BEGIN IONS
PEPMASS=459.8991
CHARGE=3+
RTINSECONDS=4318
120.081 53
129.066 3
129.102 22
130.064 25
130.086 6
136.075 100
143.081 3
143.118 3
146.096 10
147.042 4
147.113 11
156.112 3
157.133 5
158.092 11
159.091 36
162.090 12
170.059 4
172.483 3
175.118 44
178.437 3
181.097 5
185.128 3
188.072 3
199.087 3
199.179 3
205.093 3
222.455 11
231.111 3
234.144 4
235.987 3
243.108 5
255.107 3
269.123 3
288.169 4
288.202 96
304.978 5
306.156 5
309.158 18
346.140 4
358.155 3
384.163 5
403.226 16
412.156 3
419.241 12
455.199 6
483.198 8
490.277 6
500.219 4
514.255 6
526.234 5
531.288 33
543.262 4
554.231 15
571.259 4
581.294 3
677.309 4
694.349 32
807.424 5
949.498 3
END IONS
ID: AGNWAAIYQDIR
Est. probability: 99%
Modifications: none | Chemical formula: C62H92N18O18 | Bond coverage: 10 of 11 | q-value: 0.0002 | Protein: Tyrosine-protein phosphatase non-receptor type 1 (Ptpn1, P35821) | Protein positions: 13-24 | Organism: Mus musculus | Measured neutral mass: 1376.675 Da
Identified fragments:
* 136.075 = immonium Y
* 288.202 = y2+
* 175.118 = y1+
* 159.091 = immonium W
* 531.288 = y4+
* 694.349 = y5+
* 403.226 = y3+
* 554.231 = b6-NH3+
* 158.092 = y1-NH3+
* 483.198 = b5-NH3+
* 514.255 = y4-NH3+
* 243.108 = b3+
* 807.424 = y6+
* 157.133 = internal-AI-CO
* 571.259 = b6+
* 500.219 = b5+
* 677.309 = y5-NH3+
* 543.262 = a6+
* 949.498 = y8+
* 412.156 = b4-NH3+
* 185.128 = internal-AI
* 143.081 = internal-AA
* 129.066 = b2+

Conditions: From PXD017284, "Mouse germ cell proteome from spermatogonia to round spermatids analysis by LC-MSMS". The sample was sourced from Mus musculus. The sample: material: male germ cells; fraction: fraction 3. Proteins were subjected to digestion with trypsin. MS2 spectra: HCD, acquired on Q Exactive HF.